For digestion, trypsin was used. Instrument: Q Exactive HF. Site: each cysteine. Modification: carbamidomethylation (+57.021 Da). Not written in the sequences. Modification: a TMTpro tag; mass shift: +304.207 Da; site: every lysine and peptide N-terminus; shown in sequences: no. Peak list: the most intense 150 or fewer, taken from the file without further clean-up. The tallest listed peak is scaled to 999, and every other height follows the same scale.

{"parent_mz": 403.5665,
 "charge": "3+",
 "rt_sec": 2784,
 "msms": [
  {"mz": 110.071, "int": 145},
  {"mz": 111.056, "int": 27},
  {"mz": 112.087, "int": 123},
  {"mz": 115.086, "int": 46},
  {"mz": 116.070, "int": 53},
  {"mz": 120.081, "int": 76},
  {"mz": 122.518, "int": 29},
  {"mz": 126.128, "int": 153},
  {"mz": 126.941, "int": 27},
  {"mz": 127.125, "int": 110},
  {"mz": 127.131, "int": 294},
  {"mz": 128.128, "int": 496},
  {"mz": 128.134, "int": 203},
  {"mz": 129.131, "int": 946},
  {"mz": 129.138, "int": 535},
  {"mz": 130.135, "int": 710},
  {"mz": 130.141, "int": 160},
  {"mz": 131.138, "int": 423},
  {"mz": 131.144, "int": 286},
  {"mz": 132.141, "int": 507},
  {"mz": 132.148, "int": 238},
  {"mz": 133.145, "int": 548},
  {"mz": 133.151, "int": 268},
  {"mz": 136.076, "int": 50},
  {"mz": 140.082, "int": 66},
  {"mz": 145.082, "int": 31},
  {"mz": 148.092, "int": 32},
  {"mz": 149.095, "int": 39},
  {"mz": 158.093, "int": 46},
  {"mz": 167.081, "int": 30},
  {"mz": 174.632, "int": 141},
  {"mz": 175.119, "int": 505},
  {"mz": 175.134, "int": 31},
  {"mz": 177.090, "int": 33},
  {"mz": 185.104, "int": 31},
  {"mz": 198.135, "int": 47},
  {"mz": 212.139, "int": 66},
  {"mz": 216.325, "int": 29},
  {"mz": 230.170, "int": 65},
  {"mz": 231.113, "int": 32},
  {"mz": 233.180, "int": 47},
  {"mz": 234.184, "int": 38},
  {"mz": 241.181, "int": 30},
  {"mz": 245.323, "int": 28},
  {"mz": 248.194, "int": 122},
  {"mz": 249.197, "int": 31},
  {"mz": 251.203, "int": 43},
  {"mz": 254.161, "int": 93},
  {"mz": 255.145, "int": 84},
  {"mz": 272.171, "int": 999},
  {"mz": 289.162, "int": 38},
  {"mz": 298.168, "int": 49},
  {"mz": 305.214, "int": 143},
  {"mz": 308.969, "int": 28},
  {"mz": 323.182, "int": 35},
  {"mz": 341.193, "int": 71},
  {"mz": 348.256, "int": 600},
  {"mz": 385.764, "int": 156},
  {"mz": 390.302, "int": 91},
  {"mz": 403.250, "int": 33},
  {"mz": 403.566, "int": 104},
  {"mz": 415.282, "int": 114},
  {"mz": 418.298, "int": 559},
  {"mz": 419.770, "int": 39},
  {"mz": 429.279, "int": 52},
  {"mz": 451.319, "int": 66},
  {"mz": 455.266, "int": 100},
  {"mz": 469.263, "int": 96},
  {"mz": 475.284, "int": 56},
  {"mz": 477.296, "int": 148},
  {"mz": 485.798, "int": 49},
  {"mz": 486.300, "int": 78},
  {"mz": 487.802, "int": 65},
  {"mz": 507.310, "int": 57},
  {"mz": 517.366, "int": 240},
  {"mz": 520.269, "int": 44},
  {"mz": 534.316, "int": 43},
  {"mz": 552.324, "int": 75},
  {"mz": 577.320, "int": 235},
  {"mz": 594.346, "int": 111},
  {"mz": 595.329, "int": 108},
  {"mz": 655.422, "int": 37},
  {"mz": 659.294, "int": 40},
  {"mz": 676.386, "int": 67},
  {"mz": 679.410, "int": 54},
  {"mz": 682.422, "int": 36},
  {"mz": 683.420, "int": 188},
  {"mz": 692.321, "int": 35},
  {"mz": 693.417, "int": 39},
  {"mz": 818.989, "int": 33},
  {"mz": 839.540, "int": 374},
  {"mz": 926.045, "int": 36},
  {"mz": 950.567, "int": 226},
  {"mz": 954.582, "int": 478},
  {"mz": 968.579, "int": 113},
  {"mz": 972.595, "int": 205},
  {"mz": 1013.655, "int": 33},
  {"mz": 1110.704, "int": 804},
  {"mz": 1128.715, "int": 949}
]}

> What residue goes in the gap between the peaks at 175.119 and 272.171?
The two peaks differ by 97.052; this matches proline (P), residue mass 97.053.

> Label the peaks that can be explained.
{"112.09": "imm. R-NH3", "126.13": "tag reporter", "127.13": "tag reporter", "127.13": "tag reporter", "128.13": "tag reporter", "128.13": "tag reporter", "129.13": "tag reporter", "129.14": "tag reporter", "130.14": "tag reporter", "130.14": "tag reporter", "131.14": "tag reporter", "131.14": "tag reporter", "132.14": "tag reporter", "132.15": "tag reporter", "133.15": "tag reporter", "133.15": "tag reporter", "158.09": "y1-NH3", "175.12": "y1", "254.16": "y2-H2O", "255.15": "y2-NH3", "272.17": "y2", "305.21": "cleaved tag", "341.19": "y3-H3PO4", "385.76": "b4(2+)", "390.30": "a1", "403.57": "parent(3+)", "418.30": "b1", "469.26": "b5(2+)", "517.37": "b2", "594.35": "y5-H3PO4", "692.32": "y5", "693.42": "y6-H3PO4", "839.54": "b5-H3PO4"}

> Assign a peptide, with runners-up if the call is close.
LVPRS[+79.9663]PR - 99%

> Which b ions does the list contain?
b1, b2, b4 and b5.

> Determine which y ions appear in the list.
y1, y2 and y5.